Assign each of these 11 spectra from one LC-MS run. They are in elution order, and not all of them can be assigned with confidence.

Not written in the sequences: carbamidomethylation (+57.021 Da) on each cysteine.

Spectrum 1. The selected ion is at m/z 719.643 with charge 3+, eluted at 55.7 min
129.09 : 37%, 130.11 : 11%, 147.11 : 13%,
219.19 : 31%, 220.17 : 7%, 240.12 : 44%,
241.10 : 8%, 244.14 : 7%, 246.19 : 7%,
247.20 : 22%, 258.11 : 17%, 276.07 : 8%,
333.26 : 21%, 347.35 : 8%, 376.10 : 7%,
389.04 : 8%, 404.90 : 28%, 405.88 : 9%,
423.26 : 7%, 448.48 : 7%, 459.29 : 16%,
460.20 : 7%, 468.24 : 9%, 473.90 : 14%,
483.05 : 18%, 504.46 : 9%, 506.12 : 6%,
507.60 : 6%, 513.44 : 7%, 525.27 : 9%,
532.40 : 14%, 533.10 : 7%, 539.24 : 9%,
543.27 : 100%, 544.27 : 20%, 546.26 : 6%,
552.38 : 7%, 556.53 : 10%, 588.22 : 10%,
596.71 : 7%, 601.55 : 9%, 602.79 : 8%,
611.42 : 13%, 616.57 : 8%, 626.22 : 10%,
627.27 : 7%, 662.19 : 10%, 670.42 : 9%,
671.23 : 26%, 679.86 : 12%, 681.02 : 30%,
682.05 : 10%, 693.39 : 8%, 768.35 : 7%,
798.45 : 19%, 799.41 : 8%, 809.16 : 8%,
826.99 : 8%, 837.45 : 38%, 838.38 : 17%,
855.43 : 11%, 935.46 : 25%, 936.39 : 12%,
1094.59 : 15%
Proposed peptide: TRSNPHDSS(ph)PSYQDDLEK selected as M+1 - more likely than not, 80%; or TRSNPHDS(ph)SPSYQDDLEK selected as M+1 - less likely, 10%; or TRSNPHDSSPSY(ph)QDDLEK selected as M+1 - less likely, 5%
The site of the modification is ambiguous.
Identified fragments under the best match:
147.11 y1
276.07 y2
389.04 y3
504.46 y4
1094.59 y9
258.11 b2
459.29 b4
693.39 b6
347.35 b6^2
404.90 b7^2
448.48 b8^2
513.44 b13^3
826.99 b14^2
129.09 y1-H2O
240.12 b2-H2O
483.05 b9-H3PO4^2
460.20 b4 iso1

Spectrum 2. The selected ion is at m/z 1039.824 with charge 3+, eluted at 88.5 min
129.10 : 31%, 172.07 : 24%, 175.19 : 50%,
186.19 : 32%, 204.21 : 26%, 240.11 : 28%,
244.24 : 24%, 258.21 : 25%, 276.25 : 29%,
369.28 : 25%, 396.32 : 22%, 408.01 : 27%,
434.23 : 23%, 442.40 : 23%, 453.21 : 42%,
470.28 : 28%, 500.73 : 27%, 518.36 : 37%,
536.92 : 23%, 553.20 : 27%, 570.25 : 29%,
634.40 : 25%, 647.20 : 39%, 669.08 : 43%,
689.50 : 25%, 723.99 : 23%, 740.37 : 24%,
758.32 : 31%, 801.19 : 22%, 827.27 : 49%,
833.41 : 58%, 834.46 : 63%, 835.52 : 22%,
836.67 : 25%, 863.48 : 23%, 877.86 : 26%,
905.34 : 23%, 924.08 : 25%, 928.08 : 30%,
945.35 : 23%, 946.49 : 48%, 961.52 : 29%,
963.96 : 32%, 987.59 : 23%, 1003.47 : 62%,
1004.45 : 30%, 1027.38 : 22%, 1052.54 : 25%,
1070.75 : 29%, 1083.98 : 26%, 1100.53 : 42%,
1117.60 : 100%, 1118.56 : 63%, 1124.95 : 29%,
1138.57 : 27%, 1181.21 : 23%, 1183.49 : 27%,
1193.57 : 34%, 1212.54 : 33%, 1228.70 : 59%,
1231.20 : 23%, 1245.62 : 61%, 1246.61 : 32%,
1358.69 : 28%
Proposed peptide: VGTEQTAASVQDN(deam)GTANNIQNGLGEEGNATR - more likely than not, 65%; or VGTEQTAASVQDNGTANN(deam)IQNGLGEEGNATR - less likely, 10%; or VGTEQTAASVQDNGTAN(deam)NIQNGLGEEGNATR - less likely, 10%
Identified fragments under the best match:
175.19 y1
276.25 y2
518.36 y5
647.20 y6
833.41 y8
946.49 y9
1003.47 y10
1117.60 y11
1245.62 y12
1358.69 y13
758.32 b8
536.92 b11^2
1100.53 y11-NH3
240.11 b3-H2O
369.28 b4-H2O
740.37 b8-H2O
928.08 b19-H2O^2
129.10 a2
258.21 b3 or y2-H2O
1004.45 y10 iso1
1118.56 y11 iso1
1246.61 y12 iso1

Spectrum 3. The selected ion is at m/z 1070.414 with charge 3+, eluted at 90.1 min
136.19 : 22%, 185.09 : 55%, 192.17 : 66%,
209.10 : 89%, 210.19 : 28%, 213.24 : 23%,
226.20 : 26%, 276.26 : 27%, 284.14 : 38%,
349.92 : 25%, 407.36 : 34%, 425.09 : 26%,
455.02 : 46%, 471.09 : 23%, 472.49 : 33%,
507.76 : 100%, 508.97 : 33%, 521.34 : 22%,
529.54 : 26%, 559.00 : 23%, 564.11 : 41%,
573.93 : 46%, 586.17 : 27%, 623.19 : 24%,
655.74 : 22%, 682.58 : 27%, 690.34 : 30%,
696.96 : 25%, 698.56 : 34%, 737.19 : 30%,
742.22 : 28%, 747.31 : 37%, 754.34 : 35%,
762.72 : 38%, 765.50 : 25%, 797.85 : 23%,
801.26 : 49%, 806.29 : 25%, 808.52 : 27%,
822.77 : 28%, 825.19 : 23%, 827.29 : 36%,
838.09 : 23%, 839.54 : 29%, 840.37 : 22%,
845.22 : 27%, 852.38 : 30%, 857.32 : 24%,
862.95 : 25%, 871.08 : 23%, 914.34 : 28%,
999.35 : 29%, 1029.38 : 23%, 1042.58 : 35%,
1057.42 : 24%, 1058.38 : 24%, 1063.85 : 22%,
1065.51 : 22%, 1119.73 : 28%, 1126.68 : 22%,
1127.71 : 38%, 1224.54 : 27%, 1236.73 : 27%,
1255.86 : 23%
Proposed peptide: AHSTYSDHDMYAQYESPS(ph)VDT(ph)GAQMEK selected as M+1 - about even, 40%; or AHSTYSDHDMYAQYES(ph)PSVDT(ph)GAQMEK selected as M+1 - less likely, 25%
The site of the modification is ambiguous.
Identified fragments under the best match:
276.26 y2
407.36 y3
209.10 b2
507.76 b9^2
690.34 b12^2
754.34 b13^2
136.19 Y immonium

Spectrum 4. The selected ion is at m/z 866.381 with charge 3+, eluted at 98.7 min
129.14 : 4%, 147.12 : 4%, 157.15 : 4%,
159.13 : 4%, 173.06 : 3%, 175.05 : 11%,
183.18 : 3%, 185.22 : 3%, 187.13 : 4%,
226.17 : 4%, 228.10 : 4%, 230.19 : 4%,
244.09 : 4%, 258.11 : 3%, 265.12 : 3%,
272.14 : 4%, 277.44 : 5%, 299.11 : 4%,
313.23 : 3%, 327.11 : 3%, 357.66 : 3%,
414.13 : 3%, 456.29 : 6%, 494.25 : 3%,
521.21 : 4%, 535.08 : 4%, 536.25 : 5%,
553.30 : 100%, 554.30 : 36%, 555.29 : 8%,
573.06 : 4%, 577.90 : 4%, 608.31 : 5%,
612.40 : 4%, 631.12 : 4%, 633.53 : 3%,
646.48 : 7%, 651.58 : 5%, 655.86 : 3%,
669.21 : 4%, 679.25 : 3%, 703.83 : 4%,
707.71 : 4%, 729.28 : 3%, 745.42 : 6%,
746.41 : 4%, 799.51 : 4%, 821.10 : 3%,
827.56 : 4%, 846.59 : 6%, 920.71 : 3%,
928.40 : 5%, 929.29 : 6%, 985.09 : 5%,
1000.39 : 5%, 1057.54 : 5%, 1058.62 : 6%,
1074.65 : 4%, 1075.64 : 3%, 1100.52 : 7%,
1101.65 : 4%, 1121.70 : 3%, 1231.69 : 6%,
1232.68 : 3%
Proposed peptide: SSSSTSLNSHS(ph)PLMTAMEDPPSPR selected as M+1 - less likely, 35%; or S(ph)SSSTSLNSHSPLMTAMEDPPSPR selected as M+1 - less likely, 15%; or SS(ph)SSTSLNSHSPLMTAMEDPPSPR selected as M+1 - less likely, 10%; or SSSSTS(ph)LNSHSPLMTAMEDPPSPR selected as M+1 - less likely, 10%
The site of the modification is ambiguous.
Identified fragments under the best match:
272.14 y2
456.29 y4
553.30 y5
928.40 y8
1100.52 y10
1231.69 y11
799.51 b15^2
536.25 y5-NH3
244.09 b3-H2O
1057.54 b11-H3PO4
577.90 b12-H3PO4^2
147.12 a2
175.05 b2 or y1
554.30 y5 iso1
1101.65 y10 iso1
1232.68 y11 iso1

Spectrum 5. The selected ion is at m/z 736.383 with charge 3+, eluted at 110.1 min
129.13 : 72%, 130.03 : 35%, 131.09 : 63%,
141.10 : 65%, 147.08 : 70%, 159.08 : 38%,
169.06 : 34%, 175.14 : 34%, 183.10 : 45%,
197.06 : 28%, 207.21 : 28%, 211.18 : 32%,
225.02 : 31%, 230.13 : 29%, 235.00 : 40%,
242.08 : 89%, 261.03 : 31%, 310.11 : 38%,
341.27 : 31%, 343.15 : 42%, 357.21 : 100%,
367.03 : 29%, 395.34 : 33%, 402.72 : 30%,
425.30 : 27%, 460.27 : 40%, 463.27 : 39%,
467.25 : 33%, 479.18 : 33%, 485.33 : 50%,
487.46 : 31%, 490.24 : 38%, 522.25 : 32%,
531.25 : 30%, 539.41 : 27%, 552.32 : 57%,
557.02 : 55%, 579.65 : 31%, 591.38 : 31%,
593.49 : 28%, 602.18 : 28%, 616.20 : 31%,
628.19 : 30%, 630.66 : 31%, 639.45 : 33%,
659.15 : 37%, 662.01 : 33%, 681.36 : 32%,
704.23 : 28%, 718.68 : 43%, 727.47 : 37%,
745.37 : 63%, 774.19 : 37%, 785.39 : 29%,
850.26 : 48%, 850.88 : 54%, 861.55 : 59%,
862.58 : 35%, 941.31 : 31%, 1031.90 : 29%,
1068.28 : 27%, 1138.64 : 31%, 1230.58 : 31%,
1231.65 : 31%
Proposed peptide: unknown

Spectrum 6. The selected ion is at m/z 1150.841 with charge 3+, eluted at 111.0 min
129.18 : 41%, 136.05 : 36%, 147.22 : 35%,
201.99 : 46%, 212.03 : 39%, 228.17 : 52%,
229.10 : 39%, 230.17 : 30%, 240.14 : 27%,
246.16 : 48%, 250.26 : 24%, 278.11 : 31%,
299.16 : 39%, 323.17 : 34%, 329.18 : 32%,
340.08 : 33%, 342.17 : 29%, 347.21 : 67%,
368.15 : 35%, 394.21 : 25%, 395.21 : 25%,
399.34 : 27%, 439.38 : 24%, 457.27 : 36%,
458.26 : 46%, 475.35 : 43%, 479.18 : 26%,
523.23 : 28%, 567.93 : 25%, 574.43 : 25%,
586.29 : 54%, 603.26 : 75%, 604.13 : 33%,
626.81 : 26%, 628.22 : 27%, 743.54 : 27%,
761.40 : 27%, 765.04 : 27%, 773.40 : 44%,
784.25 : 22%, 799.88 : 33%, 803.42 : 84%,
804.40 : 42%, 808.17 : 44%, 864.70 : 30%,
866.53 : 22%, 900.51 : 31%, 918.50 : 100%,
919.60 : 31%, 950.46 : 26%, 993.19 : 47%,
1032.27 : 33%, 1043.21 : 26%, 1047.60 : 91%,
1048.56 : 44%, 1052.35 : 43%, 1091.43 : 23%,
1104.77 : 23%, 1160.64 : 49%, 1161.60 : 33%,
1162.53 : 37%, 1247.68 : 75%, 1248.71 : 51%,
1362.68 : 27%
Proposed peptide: INNSGSNNNDNSNYTQS(ph)PSNSLEDSIQQTVK selected as M+1 - about even, 55%; or INNSGSNNNDNS(ph)NYTQSPSNSLEDSIQQTVK selected as M+1 - less likely, 10%; or INNSGSNNNDNSNYT(ph)QSPSNSLEDSIQQTVK selected as M+1 - less likely, 10%; or INNSGS(ph)NNNDNSNYTQSPSNSLEDSIQQTVK selected as M+1 - less likely, 10%
The site of the modification is ambiguous.
Identified fragments under the best match:
147.22 y1
246.16 y2
347.21 y3
475.35 y4
603.26 y5
803.42 y7
918.50 y8
1047.60 y9
1160.64 y10
1247.68 y11
228.17 b2
342.17 b3
1104.77 y20-H3PO4^2
784.25 b8-NH3
773.40 y14^2 or a8
136.05 Y immonium
604.13 y5 iso1
804.40 y7 iso1
919.60 y8 iso1
1048.56 y9 iso1
1161.60 y10 iso1
1248.71 y11 iso1

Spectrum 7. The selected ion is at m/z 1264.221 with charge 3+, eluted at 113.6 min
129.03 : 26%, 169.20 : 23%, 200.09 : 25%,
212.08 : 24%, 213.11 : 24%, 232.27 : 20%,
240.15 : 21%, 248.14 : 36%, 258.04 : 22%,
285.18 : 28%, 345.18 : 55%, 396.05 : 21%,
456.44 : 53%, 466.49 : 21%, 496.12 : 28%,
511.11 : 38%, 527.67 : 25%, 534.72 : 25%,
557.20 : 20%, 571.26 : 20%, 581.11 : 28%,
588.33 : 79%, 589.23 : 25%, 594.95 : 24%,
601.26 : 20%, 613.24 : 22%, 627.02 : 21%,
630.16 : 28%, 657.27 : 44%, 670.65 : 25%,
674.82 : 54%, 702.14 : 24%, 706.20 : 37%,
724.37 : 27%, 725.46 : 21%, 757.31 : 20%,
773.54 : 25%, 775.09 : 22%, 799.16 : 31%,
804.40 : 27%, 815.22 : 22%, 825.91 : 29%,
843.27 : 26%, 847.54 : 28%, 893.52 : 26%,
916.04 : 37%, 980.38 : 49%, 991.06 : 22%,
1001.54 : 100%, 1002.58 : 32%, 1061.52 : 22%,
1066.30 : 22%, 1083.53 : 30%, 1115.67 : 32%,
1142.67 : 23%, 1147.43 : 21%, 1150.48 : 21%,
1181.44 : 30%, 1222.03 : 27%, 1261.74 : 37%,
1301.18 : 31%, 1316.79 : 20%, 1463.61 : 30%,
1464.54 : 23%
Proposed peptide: NVKGEEDADEEETAEGQTNS(ph)ISDFLGEQVNEPTK selected as M+1 - less likely, 35%; or NVKGEEDADEEET(ph)AEGQTNSISDFLGEQVNEPTK selected as M+1 - less likely, 30%; or NVKGEEDADEEETAEGQT(ph)NSISDFLGEQVNEPTK selected as M+1 - less likely, 15%; or NVKGEEDADEEETAEGQTNSIS(ph)DFLGEQVNEPTK selected as M+1 - less likely, 5%
The site of the modification is ambiguous.
Identified fragments under the best match:
248.14 y2
345.18 y3
588.33 y5
815.22 y7
1001.54 y9
1261.74 y11
1463.61 y13
980.38 y17^2
200.09 b4^2
657.27 b6
843.27 b8
129.03 y1-H2O
571.26 y5-NH3
589.23 y5 iso1
1002.58 y9 iso1
1464.54 y13 iso1

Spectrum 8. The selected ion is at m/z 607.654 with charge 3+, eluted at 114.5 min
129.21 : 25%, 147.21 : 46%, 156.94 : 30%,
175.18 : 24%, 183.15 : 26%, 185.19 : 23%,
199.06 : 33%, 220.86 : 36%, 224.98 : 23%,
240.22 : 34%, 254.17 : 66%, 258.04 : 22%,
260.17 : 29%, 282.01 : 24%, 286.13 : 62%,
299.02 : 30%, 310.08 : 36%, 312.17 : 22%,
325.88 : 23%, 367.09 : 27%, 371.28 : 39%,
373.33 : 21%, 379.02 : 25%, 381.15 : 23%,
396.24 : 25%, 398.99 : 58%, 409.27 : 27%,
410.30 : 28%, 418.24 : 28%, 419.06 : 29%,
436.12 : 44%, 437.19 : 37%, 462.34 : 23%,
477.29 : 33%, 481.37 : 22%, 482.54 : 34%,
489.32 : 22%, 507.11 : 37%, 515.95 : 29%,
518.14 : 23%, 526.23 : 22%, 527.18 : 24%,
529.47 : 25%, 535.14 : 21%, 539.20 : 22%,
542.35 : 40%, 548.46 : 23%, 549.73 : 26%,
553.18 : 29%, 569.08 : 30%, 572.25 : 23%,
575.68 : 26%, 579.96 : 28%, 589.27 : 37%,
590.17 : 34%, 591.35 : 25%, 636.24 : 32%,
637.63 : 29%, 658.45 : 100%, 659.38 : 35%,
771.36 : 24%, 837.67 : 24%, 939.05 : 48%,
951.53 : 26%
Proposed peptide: RPLSAES(ph)NNIGDILLK selected as M+1 - about even, 50%; or RPLS(ph)AESNNIGDILLK selected as M+1 - about even, 45%
The site of the modification is ambiguous.
Identified fragments under the best match:
147.21 y1
260.17 y2
373.33 y3
658.45 y6
771.36 y7
254.17 b2
367.09 b3
837.67 b15^2
951.53 b9-H3PO4
129.21 a1 or y1-H2O
659.38 y6 iso1

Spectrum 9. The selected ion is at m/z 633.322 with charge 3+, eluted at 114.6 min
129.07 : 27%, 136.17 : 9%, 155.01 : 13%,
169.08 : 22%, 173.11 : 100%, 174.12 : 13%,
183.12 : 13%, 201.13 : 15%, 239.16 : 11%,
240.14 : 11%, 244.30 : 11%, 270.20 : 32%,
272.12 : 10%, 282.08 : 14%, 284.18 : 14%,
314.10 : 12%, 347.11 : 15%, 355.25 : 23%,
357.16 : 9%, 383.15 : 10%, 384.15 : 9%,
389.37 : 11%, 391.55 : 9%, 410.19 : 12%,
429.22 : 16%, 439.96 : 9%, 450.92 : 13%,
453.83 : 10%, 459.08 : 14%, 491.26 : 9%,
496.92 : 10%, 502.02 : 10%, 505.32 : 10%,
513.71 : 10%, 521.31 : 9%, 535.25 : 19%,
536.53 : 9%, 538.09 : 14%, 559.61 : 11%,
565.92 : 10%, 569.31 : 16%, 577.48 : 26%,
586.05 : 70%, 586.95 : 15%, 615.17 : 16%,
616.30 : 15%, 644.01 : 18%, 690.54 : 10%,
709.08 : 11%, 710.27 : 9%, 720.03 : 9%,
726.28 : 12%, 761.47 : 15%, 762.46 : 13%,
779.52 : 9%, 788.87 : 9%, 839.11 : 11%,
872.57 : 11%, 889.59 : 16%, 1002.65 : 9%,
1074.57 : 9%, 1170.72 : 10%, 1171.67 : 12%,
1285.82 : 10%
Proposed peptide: SLS(ph)LMDPALQKPFNQK selected as M+1 - more likely than not, 75%; or S(ph)LSLMDPALQKPFNQK selected as M+1 - less likely, 25%
The site of the modification is ambiguous.
Identified fragments under the best match:
389.37 y3
761.47 y6
889.59 y7
1002.65 y8
502.02 y8^2
1170.72 y10
586.05 y10^2
1285.82 y11
709.08 y12^2
201.13 b2
872.57 y7-NH3
183.12 b2-H2O
270.20 b3-H3PO4
383.15 b4-H3PO4
726.28 b7-H3PO4
173.11 a2

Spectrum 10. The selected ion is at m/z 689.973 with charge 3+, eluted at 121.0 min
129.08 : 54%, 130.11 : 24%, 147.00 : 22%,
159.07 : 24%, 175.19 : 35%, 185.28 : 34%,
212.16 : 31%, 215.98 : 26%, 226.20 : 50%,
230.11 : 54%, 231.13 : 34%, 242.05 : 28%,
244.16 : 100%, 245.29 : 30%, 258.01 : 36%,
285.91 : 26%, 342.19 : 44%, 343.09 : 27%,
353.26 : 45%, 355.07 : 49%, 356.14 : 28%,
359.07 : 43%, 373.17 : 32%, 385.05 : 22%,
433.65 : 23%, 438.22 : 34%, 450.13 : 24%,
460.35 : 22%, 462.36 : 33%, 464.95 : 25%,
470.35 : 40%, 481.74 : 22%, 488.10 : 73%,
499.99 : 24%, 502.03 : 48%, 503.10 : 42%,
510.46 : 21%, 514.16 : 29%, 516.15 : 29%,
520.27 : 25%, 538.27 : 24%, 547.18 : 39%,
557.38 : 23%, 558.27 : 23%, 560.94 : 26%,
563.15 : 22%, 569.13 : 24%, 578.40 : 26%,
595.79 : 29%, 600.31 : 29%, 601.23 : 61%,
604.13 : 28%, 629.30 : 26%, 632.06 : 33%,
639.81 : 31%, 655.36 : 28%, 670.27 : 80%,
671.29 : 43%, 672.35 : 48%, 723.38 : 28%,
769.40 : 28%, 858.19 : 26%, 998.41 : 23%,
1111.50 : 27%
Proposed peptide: DNEELQEIDNVS(ph)LDEPK selected as M+1 - almost certain, 99%
Identified fragments:
147.00 y1
244.16 y2
373.17 y3
230.11 b2
359.07 b3
858.19 b7
129.08 y1-H2O
226.20 y2-H2O
769.40 y7-H3PO4
998.41 y9-H3PO4
499.99 y9-H3PO4^2
1111.50 y10-H3PO4
488.10 b4 or y4
601.23 y5 or b5
670.27 y6-H3PO4 or y11^2

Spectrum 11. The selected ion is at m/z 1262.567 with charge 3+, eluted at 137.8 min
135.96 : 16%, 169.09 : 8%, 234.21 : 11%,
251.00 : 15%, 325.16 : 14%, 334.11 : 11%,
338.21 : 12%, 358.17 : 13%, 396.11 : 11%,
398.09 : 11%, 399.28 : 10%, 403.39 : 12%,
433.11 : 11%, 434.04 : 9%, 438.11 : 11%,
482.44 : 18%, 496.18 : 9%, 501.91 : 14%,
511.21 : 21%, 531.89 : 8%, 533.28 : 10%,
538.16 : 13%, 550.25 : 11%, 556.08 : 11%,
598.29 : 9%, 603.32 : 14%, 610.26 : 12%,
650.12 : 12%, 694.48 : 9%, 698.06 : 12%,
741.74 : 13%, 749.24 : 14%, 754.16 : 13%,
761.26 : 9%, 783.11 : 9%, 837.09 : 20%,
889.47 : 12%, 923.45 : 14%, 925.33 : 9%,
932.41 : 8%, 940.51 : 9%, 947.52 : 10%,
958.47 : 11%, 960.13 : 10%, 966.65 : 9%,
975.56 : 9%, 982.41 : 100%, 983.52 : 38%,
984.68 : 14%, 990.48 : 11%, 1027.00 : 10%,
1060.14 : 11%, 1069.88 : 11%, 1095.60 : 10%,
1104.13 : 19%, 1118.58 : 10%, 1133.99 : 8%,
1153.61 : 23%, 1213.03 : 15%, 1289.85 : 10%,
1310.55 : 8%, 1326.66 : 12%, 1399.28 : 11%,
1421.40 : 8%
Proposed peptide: YSTDVM(ox)PLEEESSLSNFS(ph)DALDYIPPTHQTSSK selected as M+1 - less likely, 25%; or YSTDVM(ox)PLEEESSLS(ph)NFSDALDYIPPTHQTSSK selected as M+1 - less likely, 20%; or YSTDVM(ox)PLEEESS(ph)LSNFSDALDYIPPTHQTSSK selected as M+1 - less likely, 20%; or YSTDVM(ox)PLEEES(ph)SLSNFSDALDYIPPTHQTSSK selected as M+1 - less likely, 15%
The site of the modification is ambiguous.
Identified fragments under the best match:
234.21 y2
550.25 y5
982.41 y9
1095.60 y10
837.09 y15^2
251.00 b2
923.45 b8
1310.55 b11
533.28 y5-NH3
334.11 b3-H2O
538.16 a5
135.96 Y immonium
983.52 y9 iso1

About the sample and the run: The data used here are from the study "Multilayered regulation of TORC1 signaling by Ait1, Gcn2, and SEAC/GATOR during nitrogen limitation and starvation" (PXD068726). This one is from Saccharomyces cerevisiae. Proteolysis: trypsin. Spectra were acquired on Orbitrap Fusion Lumos. MS2 resolution: low (0.5 m/z tolerance).